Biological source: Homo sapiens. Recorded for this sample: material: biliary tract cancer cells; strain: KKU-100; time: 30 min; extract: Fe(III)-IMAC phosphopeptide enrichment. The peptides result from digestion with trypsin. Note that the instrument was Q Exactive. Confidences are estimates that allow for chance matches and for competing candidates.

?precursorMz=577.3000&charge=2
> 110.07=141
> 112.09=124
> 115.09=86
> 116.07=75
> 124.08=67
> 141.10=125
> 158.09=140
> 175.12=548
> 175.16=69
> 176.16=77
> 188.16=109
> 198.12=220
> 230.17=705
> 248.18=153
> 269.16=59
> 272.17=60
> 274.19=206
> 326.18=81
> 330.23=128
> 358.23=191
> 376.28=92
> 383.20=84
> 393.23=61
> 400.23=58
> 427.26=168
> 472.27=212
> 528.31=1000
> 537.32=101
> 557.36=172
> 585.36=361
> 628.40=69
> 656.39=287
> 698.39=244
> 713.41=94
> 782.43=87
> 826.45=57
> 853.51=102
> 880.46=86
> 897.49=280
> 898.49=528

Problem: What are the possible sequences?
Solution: [TMT6plex]-QGGLAGS[Phospho]VR
Estimated probability: 99%

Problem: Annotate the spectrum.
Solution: 112.09 imm(R-NH3); 158.09 y1-NH3; 175.12 y1; 230.17 whole tag; 274.19 y2; 330.23 a1; 358.23 b1; 400.23 y4-H3PO4; 472.27 b3; 528.31 p-H3PO4 2+; 557.36 a4; 585.36 b4; 628.40 a5; 656.39 b5; 698.39 y8-H3PO4; 713.41 b6; 782.43 b7-H3PO4